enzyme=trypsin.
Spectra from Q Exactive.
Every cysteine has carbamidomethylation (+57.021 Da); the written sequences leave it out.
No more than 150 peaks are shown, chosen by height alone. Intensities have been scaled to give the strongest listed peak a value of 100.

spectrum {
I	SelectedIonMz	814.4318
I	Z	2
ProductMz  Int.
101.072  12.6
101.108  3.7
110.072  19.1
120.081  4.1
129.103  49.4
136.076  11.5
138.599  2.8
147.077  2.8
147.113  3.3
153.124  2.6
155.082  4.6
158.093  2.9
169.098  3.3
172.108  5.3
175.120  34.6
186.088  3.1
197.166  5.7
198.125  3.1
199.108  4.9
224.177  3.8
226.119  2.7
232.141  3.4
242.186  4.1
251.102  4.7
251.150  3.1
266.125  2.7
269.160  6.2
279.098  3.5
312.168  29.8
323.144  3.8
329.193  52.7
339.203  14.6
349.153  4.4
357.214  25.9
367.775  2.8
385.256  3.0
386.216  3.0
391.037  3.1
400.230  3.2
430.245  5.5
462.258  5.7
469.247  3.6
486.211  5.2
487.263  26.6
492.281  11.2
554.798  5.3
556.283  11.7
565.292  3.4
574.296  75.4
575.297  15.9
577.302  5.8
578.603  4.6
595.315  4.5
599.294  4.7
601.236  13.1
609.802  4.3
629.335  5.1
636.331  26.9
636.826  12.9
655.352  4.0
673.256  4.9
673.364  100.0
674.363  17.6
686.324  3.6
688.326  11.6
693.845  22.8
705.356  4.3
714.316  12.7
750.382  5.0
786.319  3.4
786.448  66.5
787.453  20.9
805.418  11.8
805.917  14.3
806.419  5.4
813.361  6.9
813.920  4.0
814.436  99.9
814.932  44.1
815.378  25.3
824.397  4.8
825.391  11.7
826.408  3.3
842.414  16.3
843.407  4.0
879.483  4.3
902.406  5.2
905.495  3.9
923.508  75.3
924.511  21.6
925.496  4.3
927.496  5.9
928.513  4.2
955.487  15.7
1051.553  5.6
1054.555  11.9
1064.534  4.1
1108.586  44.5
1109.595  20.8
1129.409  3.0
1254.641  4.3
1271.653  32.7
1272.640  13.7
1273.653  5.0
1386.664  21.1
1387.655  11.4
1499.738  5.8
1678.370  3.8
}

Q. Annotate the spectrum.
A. 673.364 -> y7, 814.436 -> prec 2+, 574.296 -> y6, 923.508 -> y9, 786.448 -> y8, 329.193 -> y3, 1108.586 -> y11, 814.932 -> prec 2+ iso1, 175.120 -> y1, 1271.653 -> y12, 312.168 -> y3-NH3, 636.331 -> y12 2+, 487.263 -> y5, 357.214 -> b3, 693.845 -> y13 2+, 924.511 -> y9 iso1, 1386.664 -> y13, 787.453 -> y8 iso1, 1109.595 -> y11 iso1, 110.072 -> H immonium, 674.363 -> y7 iso1, 842.414 -> b7, 575.297 -> y6 iso1, 955.487 -> b8, 339.203 -> b3-H2O, 805.917 -> prec-NH3 2+, 101.072 -> Q immonium, 1054.555 -> b9, 805.418 -> prec-H2O 2+, 825.391 -> b7-NH3, 556.283 -> y6-H2O, 688.326 -> b6-NH3, 136.076 -> Y immonium, 577.302 -> b5, 1499.738 -> y14, 462.258 -> y9 2+, 1051.553 -> y10, 430.245 -> y4, 806.419 -> prec-NH3 2+ iso1, 554.798 -> y11 2+, 486.211 -> int(YGQH), 750.382 -> y14 2+, 199.108 -> int(TP), 824.397 -> b7-H2O, 251.102 -> int(DY-CO), 155.082 -> int(PG), 349.153 -> int(YGQ), 1254.641 -> y12-NH3, 705.356 -> b6, 242.186 -> b2, 655.352 -> y7-H2O, 905.495 -> y9-H2O, 224.177 -> b2-H2O, 323.144 -> int(GQH), 101.108 -> a1, 469.247 -> y5-H2O, 279.098 -> int(DY), 232.141 -> y2, 186.088 -> int(GQ), 251.150 -> int(HI), 158.093 -> y1-NH3, 266.125 -> int(QH)

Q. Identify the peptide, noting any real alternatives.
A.
  KLDYGQHIVSGTPGR [high]

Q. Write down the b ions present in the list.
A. b2, b3, b5, b6, b7, b8 and b9.

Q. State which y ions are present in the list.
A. y1, y2, y3, y4, y5, y6, y7, y8, y9, y10, y11, y12, y13 and y14.